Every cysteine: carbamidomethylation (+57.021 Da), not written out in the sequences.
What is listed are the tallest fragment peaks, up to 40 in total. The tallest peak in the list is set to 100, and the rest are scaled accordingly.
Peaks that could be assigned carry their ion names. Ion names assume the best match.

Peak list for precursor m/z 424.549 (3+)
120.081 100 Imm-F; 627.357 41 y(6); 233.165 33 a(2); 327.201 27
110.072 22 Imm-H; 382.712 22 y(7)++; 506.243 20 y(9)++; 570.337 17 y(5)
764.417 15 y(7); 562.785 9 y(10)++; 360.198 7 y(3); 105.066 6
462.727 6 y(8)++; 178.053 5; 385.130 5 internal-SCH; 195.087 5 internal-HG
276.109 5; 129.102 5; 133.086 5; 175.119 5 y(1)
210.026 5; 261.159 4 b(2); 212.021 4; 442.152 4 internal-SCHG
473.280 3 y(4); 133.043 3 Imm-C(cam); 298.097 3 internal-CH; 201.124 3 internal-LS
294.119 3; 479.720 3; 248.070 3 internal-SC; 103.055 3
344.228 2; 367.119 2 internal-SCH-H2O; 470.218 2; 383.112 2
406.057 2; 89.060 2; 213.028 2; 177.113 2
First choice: FLSCHGPLANR
Certainty: firm
Other candidates: none found
Modified residues: only the fixed ones; Chemical formula: C55H86N18O15S; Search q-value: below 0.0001; Precursor neutral mass: 1270.625 Da; Order not fixed by the main ion series: A9-N10

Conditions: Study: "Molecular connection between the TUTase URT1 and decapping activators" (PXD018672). Source species: Arabidopsis thaliana. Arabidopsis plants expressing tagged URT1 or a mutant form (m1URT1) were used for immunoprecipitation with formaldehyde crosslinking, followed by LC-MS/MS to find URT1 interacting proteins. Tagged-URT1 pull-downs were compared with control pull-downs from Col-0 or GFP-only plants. Protease used: trypsin.